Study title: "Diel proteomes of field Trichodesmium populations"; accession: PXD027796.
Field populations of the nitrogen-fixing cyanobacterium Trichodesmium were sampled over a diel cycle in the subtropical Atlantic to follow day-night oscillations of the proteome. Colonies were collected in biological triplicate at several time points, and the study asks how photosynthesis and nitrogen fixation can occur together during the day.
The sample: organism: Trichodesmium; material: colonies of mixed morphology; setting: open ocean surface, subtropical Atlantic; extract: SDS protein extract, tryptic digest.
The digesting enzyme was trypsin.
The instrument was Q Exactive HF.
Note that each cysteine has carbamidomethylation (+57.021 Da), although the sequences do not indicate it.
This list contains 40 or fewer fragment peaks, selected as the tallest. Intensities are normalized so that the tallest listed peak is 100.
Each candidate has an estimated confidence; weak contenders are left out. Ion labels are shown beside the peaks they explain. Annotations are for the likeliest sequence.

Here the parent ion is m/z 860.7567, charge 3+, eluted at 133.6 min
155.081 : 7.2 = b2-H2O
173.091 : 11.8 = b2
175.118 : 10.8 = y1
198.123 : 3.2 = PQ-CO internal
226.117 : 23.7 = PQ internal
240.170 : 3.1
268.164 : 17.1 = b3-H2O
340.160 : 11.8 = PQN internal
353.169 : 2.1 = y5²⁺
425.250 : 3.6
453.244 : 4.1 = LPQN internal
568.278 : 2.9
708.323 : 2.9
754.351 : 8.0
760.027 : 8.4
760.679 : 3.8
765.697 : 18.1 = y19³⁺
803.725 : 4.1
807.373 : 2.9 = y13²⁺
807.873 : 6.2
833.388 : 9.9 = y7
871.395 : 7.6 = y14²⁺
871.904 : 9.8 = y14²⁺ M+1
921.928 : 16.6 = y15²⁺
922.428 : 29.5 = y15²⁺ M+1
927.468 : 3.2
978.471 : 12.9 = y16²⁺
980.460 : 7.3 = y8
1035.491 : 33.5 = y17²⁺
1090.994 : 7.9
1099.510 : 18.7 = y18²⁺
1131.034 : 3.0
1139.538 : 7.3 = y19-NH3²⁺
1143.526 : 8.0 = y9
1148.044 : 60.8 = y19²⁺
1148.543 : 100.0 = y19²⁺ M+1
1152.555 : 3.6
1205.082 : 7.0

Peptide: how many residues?
Its length is 22 residues.

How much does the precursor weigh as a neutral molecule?
2579.248 Da, where the mass equals 3 times (m/z − 1.00728).

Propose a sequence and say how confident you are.
ATLPQNLTQAQRDYFGAHTYER [99%]